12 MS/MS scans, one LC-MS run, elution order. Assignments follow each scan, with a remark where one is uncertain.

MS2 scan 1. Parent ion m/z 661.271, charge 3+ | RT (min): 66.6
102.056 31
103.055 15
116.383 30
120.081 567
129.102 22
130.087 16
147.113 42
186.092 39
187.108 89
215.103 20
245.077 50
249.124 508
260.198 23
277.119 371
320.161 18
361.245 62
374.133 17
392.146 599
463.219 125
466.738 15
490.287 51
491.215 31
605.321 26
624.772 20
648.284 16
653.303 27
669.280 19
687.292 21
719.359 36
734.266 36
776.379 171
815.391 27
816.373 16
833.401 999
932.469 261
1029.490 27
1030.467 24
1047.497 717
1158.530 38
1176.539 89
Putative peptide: none found

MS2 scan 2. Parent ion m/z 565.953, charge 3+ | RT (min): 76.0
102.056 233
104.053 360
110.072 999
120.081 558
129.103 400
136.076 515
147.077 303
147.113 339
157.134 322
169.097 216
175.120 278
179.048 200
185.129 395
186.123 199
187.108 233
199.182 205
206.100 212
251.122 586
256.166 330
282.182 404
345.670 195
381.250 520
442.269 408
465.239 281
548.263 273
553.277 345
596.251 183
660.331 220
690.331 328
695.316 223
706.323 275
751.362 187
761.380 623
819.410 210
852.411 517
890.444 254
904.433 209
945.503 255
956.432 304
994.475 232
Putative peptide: DVK(+57.02)GSYVSIHSSGFR
Confidence: very weak, 35%
Peak annotations: 110.072 [imm H], 120.081 [imm F], 136.076 [imm Y], 175.120 [y1], 187.108 [a2], 345.670 [y6(2+)], 553.277 [y5], 690.331 [y6], 761.380 [b14(2+)], 890.444 [y8]

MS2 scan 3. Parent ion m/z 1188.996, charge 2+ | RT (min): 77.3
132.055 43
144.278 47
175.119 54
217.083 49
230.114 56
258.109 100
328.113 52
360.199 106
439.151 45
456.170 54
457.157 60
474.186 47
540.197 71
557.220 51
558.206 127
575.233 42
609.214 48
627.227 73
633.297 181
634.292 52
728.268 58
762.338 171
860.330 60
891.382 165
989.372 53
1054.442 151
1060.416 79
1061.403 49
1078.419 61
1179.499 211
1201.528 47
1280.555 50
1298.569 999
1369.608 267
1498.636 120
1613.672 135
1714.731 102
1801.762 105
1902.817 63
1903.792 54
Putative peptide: QESETSTDEAPFYEEGSEGQR isolated at M+1
Confidence: very strong, 99%
Modified residues: none
Monoisotopic mass: 2374.9673 Da
Cleavages seen: 15 of 20
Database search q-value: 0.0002
From protein: Rho GTPase activating protein 45 (ARHGAP45, A0A8V1ABJ6)
Peak annotations: 175.119 [y1], 217.083 [internal ES], 230.114 [a2], 258.109 [b2], 328.113 [b3-NH3], 360.199 [y3], 456.170 [b4-H2O], 457.157 [b4-NH3], 474.186 [b4], 557.220 [b5-H2O], 558.206 [b5-NH3], 575.233 [b5], 633.297 [y6], 762.338 [y7], 860.330 [b8-H2O], 891.382 [y8], 989.372 [b9-H2O], 1054.442 [y9], 1060.416 [b10-H2O], 1061.403 [b10-NH3], 1078.419 [b10], 1179.499 [p-H2O(2+)], 1201.528 [y10], 1280.555 [y11-H2O], 1298.569 [y11], 1369.608 [y12], 1498.636 [y13], 1613.672 [y14], 1714.731 [y15], 1801.762 [y16], 1902.817 [y17]

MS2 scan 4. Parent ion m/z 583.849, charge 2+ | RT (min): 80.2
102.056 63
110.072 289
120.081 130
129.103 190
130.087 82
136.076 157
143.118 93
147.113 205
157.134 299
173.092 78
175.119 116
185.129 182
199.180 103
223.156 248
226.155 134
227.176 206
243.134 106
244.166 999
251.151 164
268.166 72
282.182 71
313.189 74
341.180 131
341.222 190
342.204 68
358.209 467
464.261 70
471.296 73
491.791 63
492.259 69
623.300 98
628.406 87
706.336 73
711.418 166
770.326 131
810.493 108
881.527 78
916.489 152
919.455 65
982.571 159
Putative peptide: ALTAVGLH(+57.02)VTK
Confidence: moderate, 70%
Peak annotations: 110.072 [imm H], 129.103 [y1-H2O], 130.087 [y1-NH3], 147.113 [y1], 157.134 [a2], 185.129 [b2], 268.166 [b3-H2O], 341.222 [internal AVGL], 464.261 [internal VGLH(+57.02)], 491.791 [y9(2+)], 711.418 [y6], 810.493 [y7], 881.527 [y8], 982.571 [y9]

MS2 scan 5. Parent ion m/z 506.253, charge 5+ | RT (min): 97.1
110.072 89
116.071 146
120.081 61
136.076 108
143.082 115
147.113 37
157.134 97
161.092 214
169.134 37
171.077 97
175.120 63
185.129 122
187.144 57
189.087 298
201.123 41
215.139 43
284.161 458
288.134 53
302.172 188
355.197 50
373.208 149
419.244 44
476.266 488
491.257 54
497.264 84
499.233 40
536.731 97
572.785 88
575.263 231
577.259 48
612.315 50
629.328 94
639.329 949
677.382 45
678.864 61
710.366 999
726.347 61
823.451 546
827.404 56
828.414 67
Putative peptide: no reliable match

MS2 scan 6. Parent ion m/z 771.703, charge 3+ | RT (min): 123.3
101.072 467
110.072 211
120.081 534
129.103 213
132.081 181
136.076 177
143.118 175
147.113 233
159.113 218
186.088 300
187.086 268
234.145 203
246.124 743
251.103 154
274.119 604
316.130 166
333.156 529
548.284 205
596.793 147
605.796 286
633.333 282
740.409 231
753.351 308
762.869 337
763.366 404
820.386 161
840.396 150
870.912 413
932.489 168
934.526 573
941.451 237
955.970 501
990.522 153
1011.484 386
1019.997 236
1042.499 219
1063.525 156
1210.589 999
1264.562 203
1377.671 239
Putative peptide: SWQGITVYLSGHETPGEGEHK isolated at M+1
Confidence: strong, 90%
Modified residues: none
Monoisotopic mass: 2311.0869 Da
Cleavages seen: 7 of 20
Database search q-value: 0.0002
From protein: 5'-3' exoribonuclease 1 (XRN1, A0A8V0YLM3)
Peak annotations: 101.072 [imm Q], 110.072 [imm H], 129.103 [y1-H2O], 136.076 [imm Y], 147.113 [y1], 246.124 [a2], 274.119 [b2], 753.351 [y7], 820.386 [y15(2+)], 870.912 [y16(2+)], 941.451 [b18-H2O(2+)], 955.970 [y18(2+)], 1011.484 [y19-NH3(2+)], 1019.997 [y19(2+)], 1264.562 [y12]

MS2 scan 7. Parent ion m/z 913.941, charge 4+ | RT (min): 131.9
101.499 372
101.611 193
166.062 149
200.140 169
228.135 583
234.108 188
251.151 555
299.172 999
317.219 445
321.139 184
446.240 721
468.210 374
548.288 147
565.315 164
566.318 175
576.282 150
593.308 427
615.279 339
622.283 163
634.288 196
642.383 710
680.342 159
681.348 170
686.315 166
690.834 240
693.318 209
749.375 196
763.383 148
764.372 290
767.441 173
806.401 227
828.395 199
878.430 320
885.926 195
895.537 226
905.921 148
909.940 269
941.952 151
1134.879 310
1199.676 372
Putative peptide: LHSFESHK(+57.02)DEIFQVQWSPHNETILASSGTDR
Confidence: very weak, 20%
Runners-up: LHSFESH(+57.02)KDEIFQVQWSPHNETILASSGTDR (very weak, 10%)
Peak annotations, assuming the first: 251.151 [b2], 622.283 [y6], 634.288 [b10(2+)], 690.834 [b11(2+)], 693.318 [y7], 749.375 [y14(2+)], 764.372 [b12(2+)], 806.401 [y8], 828.395 [b13(2+)], 885.926 [y16(2+)], 941.952 [b15(2+)], 1134.879 [y29(3+)]

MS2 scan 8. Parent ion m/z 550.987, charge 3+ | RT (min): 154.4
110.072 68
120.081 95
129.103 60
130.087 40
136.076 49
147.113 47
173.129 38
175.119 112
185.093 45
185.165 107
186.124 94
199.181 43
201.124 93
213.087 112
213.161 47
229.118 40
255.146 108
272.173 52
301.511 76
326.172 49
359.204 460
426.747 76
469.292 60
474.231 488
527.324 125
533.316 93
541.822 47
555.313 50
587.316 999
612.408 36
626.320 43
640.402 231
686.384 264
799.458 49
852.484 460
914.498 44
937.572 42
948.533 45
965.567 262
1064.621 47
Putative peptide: LLK(+57.02)DLPDLVLDSPR
Confidence: weak, 60%
Runners-up: (+57.02)-LLKDLPDLVLDSPR (very weak, 10%)
Peak annotations, assuming the first: 175.119 [y1], 185.093 [internal SP], 185.165 [internal LV-CO], 199.181 [a2], 201.124 [internal DL-CO], 213.087 [internal PD], 213.161 [internal LV], 229.118 [internal DL], 255.146 [y2-NH3], 272.173 [y2], 326.172 [internal DLP], 359.204 [y3], 426.747 [b7(2+)], 474.231 [y4], 527.324 [b4], 587.316 [y5], 612.408 [a5], 640.402 [b5], 686.384 [y6], 799.458 [y7], 852.484 [b7], 914.498 [y8], 937.572 [a8], 948.533 [b8-NH3], 965.567 [b8]

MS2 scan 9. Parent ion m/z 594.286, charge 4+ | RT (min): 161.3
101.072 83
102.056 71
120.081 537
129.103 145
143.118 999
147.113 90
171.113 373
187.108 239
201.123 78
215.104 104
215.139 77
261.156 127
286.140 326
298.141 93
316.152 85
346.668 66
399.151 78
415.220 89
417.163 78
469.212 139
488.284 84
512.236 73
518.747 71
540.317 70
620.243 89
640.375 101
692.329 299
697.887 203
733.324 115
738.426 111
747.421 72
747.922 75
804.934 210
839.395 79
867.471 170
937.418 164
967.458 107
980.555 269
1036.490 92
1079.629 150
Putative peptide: HHTEDIFGVQLEGAFPDTMTK isolated at M+1
Confidence: strong, 90%
Modified residues: none
Monoisotopic mass: 2372.1107 Da
Cleavages seen: 9 of 20
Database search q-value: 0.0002
From protein: tRNA-dihydrouridine(47) synthase [NAD(P)(+)] (DUS3L, A0A8V1A9N7)
Peak annotations: 101.072 [imm Q], 102.056 [imm E], 120.081 [imm F], 129.103 [y1-H2O], 147.113 [y1], 298.141 [y5(2+)], 346.668 [y6(2+)], 469.212 [b8(2+)], 518.747 [b9(2+)], 620.243 [b5], 692.329 [y6], 733.324 [b6], 839.395 [y7], 937.418 [b8], 967.458 [y9], 1036.490 [b9]

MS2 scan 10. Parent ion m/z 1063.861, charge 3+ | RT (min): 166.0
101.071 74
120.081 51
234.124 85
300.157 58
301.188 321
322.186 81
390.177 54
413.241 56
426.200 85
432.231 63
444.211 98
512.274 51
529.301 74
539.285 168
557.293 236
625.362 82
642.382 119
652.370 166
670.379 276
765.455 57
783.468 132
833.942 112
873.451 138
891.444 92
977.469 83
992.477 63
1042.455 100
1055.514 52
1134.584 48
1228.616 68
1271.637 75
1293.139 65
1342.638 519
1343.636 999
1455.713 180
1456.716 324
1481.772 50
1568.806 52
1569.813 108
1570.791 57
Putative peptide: no peptide assigned

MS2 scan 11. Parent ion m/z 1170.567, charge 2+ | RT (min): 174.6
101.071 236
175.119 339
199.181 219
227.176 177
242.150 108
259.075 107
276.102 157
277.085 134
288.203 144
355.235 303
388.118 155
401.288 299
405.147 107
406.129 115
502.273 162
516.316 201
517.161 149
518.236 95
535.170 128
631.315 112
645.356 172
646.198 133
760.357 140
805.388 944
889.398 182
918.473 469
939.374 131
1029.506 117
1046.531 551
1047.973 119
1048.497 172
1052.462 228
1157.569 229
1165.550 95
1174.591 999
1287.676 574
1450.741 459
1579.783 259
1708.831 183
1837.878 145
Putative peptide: ILQM(+15.99)EEEYIQQIC(+57.02)EDLLR isolated at M+1
Confidence: very strong, 99%
Modified residues: oxidation on M4 and carbamidomethylation on C13
Monoisotopic mass: 2338.1185 Da
Cleavages seen: 16 of 17
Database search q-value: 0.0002
From protein: T-complex protein 1 subunit gamma (CCT3, A0A8V1ACX6)
Peak annotations: 101.071 [imm Q], 175.119 [y1], 199.181 [a2], 227.176 [b2], 242.150 [internal LQ], 259.075 [internal M(+15.99)E-H2O], 276.102 [internal QM(+15.99)], 277.085 [internal M(+15.99)E], 288.203 [y2], 355.235 [b3], 388.118 [internal M(+15.99)EE-H2O], 401.288 [y3], 405.147 [internal QM(+15.99)E], 406.129 [internal M(+15.99)EE], 502.273 [b4], 516.316 [y4], 535.170 [internal M(+15.99)EEE], 631.315 [b5], 645.356 [y5], 760.357 [b6], 805.388 [y6], 889.398 [b7], 918.473 [y7], 1029.506 [y8-NH3], 1046.531 [y8], 1047.973 [y16-H2O(2+)], 1052.462 [b8], 1157.569 [y9-NH3], 1165.550 [b9], 1174.591 [y9], 1287.676 [y10], 1450.741 [y11], 1579.783 [y12], 1708.831 [y13], 1837.878 [y14]

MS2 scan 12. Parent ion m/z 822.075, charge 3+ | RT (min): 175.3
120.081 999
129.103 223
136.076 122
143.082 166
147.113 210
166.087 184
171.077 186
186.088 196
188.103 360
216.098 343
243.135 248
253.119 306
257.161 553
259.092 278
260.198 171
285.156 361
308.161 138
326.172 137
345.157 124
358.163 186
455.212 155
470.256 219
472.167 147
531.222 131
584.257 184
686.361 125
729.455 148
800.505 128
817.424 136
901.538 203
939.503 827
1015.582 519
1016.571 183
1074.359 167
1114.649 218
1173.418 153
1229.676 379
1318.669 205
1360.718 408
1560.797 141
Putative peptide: NTFADELIELSTALEHQEYIK
Confidence: strong, 90%
Modified residues: none
Monoisotopic mass: 2463.2169 Da
Cleavages seen: 6 of 20
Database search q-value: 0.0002
Peak annotations: 120.081 [imm F], 129.103 [y1-H2O], 136.076 [imm Y], 147.113 [y1], 188.103 [a2], 216.098 [b2], 260.198 [y2], 345.157 [b3-H2O], 358.163 [internal DEL], 531.222 [b5-H2O], 817.424 [y6], 1318.669 [y11], 1560.797 [y13]

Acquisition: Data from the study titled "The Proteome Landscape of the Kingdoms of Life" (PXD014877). Sample details: organism: Gallus gallus; fraction: high-pH fraction 7. The protein sample was treated with trypsin for digestion. Recorded with HCD fragmentation (instrument: Q Exactive).